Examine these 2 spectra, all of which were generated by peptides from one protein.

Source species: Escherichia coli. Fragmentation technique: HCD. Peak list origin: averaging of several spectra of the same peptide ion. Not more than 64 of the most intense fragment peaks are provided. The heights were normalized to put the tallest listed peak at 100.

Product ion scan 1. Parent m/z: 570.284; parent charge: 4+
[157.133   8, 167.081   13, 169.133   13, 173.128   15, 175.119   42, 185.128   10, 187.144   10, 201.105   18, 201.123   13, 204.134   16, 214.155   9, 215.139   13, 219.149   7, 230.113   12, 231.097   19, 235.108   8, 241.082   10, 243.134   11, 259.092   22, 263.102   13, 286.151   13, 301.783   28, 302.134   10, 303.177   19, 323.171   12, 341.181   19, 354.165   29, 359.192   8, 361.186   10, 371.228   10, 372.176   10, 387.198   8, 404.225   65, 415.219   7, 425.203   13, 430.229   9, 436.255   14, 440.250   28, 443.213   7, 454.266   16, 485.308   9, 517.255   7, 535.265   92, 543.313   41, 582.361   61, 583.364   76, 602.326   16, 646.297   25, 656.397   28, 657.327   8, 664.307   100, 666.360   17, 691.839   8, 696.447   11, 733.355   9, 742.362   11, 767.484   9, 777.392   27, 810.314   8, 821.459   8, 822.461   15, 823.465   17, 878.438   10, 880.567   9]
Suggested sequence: KTEALIFGSHDNSTLEMTQR (very strong, 99%)
Peak assignments:
[157.133   8 (internal-AL-CO), 167.081   13 (?), 169.133   13 (?), 173.128   15 (?), 175.119   42 (y1+), 185.128   10 (internal-AL), 187.144   10 (internal-TL-CO), 201.105   18 (?), 201.123   13 (?), 204.134   16 (?), 214.155   9 (?), 215.139   13 (internal-TL), 219.149   7 (?), 230.113   12 (internal-TQ), 231.097   19 (internal-TE), 235.108   8 (?), 241.082   10 (?), 243.134   11 (internal-LE), 259.092   22 (?), 263.102   13 (?), 286.151   13 (y2-NH3+), 301.783   28 (?), 302.134   10 (internal-TEA), 303.177   19 (y2+), 323.171   12 (?), 341.181   19 (b3-H2O+), 354.165   29 (?), 359.192   8 (b3+), 361.186   10 (?), 371.228   10 (?), 372.176   10 (?), 387.198   8 (y3-NH3+), 404.225   65 (y3+), 415.219   7 (internal-TEAL), 425.203   13 (?), 430.229   9 (b4+), 436.255   14 (?), 440.250   28 (?), 443.213   7 (?), 454.266   16 (?), 485.308   9 (?), 517.255   7 (y4-H2O+), 535.265   92 (y4+), 543.313   41 (b5+), 582.361   61 (?), 583.364   76 (?), 602.326   16 (?), 646.297   25 (y5-H2O+), 656.397   28 (b6+), 657.327   8 (b12++), 664.307   100 (y5+), 666.360   17 (?), 691.839   8 (b13-H2O++), 696.447   11 (?), 733.355   9 (?), 742.362   11 (b14-H2O++), 767.484   9 (?), 777.392   27 (y6+), 810.314   8 (?), 821.459   8 (?), 822.461   15 (?), 823.465   17 (?), 878.438   10 (y7+), 880.567   9 (?)]

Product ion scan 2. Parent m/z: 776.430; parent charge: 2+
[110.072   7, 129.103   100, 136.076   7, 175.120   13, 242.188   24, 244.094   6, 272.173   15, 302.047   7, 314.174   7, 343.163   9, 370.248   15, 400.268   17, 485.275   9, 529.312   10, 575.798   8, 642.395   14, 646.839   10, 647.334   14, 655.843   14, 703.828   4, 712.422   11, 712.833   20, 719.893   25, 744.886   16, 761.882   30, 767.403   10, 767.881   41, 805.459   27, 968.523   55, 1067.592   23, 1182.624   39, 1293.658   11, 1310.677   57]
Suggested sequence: LKQDVYYLEKPR (very strong, 99%)
Peak assignments:
[110.072   7 (?), 129.103   100 (?), 136.076   7 (immonium Y), 175.120   13 (y1+), 242.188   24 (b2+), 244.094   6 (internal-QD), 272.173   15 (y2+), 302.047   7 (?), 314.174   7 (?), 343.163   9 (internal-QDV), 370.248   15 (b3+), 400.268   17 (y3+), 485.275   9 (b4+), 529.312   10 (y4+), 575.798   8 (?), 642.395   14 (y5+), 646.839   10 (y10-H2O++), 647.334   14 (y10-NH3++), 655.843   14 (y10++), 703.828   4 (?), 712.422   11 (?), 712.833   20 (?), 719.893   25 (y11++), 744.886   16 (?), 761.882   30 (?), 767.403   10 (?), 767.881   41 (?), 805.459   27 (y6+), 968.523   55 (y7+), 1067.592   23 (y8+), 1182.624   39 (y9+), 1293.658   11 (y10-NH3+), 1310.677   57 (y10+)]

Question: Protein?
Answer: Phosphotransferase RcsD (rcsD, P39838).

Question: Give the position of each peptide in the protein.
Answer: LKQDVYYLEKPR (95-106), KTEALIFGSHDNSTLEMTQR (108-127).

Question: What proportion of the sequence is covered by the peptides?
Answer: 4% of the sequence (32 out of 890 residues).